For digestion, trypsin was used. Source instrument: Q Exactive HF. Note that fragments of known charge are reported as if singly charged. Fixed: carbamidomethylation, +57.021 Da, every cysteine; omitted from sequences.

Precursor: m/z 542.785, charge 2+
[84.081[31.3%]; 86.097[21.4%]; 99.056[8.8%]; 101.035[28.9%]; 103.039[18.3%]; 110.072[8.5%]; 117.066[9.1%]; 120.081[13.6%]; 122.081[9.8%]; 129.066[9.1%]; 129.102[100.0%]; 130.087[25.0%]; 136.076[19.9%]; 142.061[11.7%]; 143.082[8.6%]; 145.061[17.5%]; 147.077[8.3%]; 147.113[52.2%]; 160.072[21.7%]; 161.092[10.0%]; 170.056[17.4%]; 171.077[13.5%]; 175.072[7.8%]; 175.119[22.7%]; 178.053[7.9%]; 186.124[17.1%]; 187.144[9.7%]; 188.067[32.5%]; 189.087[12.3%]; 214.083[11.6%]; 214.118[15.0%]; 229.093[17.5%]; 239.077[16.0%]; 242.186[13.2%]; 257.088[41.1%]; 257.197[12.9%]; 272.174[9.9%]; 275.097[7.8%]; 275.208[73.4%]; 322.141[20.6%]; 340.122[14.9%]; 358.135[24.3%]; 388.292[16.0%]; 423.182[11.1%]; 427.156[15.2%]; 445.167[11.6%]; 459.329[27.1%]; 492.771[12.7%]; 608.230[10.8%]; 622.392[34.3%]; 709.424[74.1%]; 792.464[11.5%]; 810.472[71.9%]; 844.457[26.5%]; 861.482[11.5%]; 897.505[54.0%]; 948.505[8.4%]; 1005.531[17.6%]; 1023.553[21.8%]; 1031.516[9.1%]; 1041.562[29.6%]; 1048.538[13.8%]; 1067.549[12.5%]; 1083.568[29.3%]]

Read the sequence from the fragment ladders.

For precursor m/z 542.785 and charge 2+: neutral mass 1083.555 Da.

For the y series, read from the C-terminus and start from water plus a proton (19.018):
y1 147.113: +128.095 = K
y2 275.208: +128.095 = K
y3 388.292: +113.084 = L/I
y4 459.329: +71.037 = A
y5 622.392: +163.063 = Y
y6 709.424: +87.032 = S
y7 810.472: +101.048 = T
y8 897.505: +87.033 = S
Last y -> MH+ (whole peptide): 187.06 = an unassigned stretch

Here is the b series, read from the N-terminus and starting from a proton (1.007):
b1 101.035: +100.028 = G with the terminal +43.01
b2 188.067: +87.032 = S
b3 275.097: +87.030 = S

Record: peptide [Carbamyl]-GSSTSYAIKK, matched; mass 1083.556 Da, calculated. The ladders do not distinguish L from I.

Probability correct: 0.90
Marked peaks: 84.081 -> immonium K-NH3 | 86.097 -> immonium L/I | 101.035 -> b(1) | 129.102 -> y(1)-H2O | 130.087 -> y(1)-NH3 | 136.076 -> immonium Y | 147.077 -> SS-CO internal | 147.113 -> y(1) | 160.072 -> a(2) | 161.092 -> ST-CO internal | 170.056 -> b(2)-H2O | 171.077 -> ST-H2O internal | 175.072 -> SS internal | 188.067 -> b(2) | 189.087 -> ST internal | 242.186 -> IK internal | 257.088 -> b(3)-H2O | 257.197 -> y(2)-H2O | 275.097 -> b(3) | 275.208 -> y(2) | 322.141 -> SYA internal | 358.135 -> b(4)-H2O | 388.292 -> y(3) | 445.167 -> b(5)-H2O | 459.329 -> y(4) | 492.771 -> y(9)(2+) | 608.230 -> b(6)-H2O | 622.392 -> y(5) | 709.424 -> y(6) | 792.464 -> y(7)-H2O | 810.472 -> y(7) | 897.505 -> y(8)